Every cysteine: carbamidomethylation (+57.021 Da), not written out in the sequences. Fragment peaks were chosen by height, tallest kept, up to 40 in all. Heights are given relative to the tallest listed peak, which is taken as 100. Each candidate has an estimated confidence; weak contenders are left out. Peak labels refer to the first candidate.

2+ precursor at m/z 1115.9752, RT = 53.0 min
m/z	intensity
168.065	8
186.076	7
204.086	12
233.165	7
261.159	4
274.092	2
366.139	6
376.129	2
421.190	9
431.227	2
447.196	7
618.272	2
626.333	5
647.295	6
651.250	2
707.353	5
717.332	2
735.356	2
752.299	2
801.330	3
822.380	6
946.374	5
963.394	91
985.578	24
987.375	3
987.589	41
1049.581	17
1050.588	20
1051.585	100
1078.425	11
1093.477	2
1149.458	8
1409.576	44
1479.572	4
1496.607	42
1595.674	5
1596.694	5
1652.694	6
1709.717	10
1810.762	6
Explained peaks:
m/z 233.17: a2
m/z 261.16: b2
m/z 376.13: NTC internal
m/z 421.19: b3
m/z 618.27: b6-H2O
m/z 651.25: y6
m/z 717.33: b7-H2O
m/z 752.30: y7
m/z 822.38: b8
m/z 946.37: y9-NH3
m/z 963.39: y9
m/z 1078.43: y10
m/z 1149.46: y11
m/z 1409.58: y13
m/z 1479.57: y14-NH3
m/z 1496.61: y14
m/z 1595.67: y15
m/z 1652.69: y16
m/z 1709.72: y17
m/z 1810.76: y18
Candidate: FLCTGGVSPYADPNTCRGDSG
Assignment confidence: 99%
Monoisotopic mass: 2229.9419 Da
Backbone bonds with an ion: 12 of 20
Protein match: Complement factor B (CFB, P00751)
Position in protein: 680-700
Neutral mass: 2229.936 Da
Peptide ends: one end was not made by the enzyme
Residues whose order the peaks leave open: F1-L2, P9-Y10, P13-N14, C16-G21

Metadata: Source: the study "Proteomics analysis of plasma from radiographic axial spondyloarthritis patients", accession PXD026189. The biological material was derived from Homo sapiens. Enzyme used for proteolysis: trypsin. Instrument for these spectra: Q Exactive HF.